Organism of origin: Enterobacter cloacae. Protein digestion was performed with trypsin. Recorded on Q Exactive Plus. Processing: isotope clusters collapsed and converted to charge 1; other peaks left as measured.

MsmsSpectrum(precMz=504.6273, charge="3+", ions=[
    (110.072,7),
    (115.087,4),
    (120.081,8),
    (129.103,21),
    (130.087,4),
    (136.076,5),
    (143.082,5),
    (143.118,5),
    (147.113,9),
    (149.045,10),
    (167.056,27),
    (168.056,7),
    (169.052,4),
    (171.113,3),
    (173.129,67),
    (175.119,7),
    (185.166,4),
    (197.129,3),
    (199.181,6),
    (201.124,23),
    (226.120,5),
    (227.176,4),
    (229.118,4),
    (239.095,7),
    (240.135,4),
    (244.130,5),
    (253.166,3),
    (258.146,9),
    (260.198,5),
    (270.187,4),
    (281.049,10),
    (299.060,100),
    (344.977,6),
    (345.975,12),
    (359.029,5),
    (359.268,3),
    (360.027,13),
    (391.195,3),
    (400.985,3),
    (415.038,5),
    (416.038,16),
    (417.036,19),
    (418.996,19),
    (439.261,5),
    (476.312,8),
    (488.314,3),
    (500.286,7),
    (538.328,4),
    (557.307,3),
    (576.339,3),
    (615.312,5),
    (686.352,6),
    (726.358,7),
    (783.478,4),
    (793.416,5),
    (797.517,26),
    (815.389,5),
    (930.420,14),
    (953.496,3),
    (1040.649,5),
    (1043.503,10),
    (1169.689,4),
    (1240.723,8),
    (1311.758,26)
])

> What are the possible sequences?
SLAAEDKPLVEVLK
ID confidence: 99%

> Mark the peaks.
y1-H2O (129.103), y1-NH3 (130.087), y1 (147.113), a2 (173.129), b2 (201.124), y2 (260.198), y3 (359.268), int PLVE (439.261), y4 (488.314), int PLVEV (538.328), y10-H2O²⁺ (576.339), y7 (797.517), y9 (1040.649), y10 (1169.689), y11 (1240.723), y12 (1311.758)

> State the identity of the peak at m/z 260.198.
m/z 260.198: y2, the last 2 residues (LK), charge 1+.

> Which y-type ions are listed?
y1, y2, y3, y4, y7, y9, y10, y11 and y12.

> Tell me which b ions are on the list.
b2.

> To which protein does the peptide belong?
2',3'-cyclic-nucleotide 2'-phosphodiesterase/3'-nucleotidase (HWQ14_02480, A0A7H8U9R9), residues 329 to 342.